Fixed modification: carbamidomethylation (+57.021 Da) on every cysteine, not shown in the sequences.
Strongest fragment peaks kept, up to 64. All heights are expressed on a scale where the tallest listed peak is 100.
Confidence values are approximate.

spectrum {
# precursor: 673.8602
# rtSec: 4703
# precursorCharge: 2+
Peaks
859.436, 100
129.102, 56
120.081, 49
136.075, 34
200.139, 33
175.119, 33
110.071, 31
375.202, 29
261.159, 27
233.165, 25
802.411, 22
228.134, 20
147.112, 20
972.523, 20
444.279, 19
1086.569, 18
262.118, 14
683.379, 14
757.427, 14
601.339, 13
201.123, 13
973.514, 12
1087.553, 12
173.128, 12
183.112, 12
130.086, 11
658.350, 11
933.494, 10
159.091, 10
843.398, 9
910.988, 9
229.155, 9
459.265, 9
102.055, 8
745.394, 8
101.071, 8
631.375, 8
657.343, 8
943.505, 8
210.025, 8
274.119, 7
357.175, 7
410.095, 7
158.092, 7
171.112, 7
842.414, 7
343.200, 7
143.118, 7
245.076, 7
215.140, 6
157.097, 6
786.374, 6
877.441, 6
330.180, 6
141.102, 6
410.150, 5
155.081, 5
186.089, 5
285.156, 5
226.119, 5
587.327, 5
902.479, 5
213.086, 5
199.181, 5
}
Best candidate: IFNIGGSAAQNVR
Reliability: high
Calculated mass: 1345.7102 Da | Share of listed intensity explained: 41% | Cleavages seen: 7 of 12 | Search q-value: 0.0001 | Source protein: Translocon-associated protein subunit beta (DPMN_114027, A0A9D4KIL4)
Peak identities:
mz,ion
101.071,immonium Q
120.081,immonium F
158.092,y1-NH3+
175.119,y1+
228.134,int(IGG)
233.165,a2+
261.159,b2+
285.156,int(NIG)
375.202,b3+
587.327,y5+
745.394,y7+
802.411,y8+
842.414,y9-NH3+
859.436,y9+
972.523,y10+
1086.569,y11+

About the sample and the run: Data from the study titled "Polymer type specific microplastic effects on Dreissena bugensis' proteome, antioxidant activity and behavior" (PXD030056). Species of origin: Dreissena rostriformis bugensis. Conditions of this sample: material: digestive gland. For digestion, trypsin was used. Mass spectrometer: Q Exactive HF-X.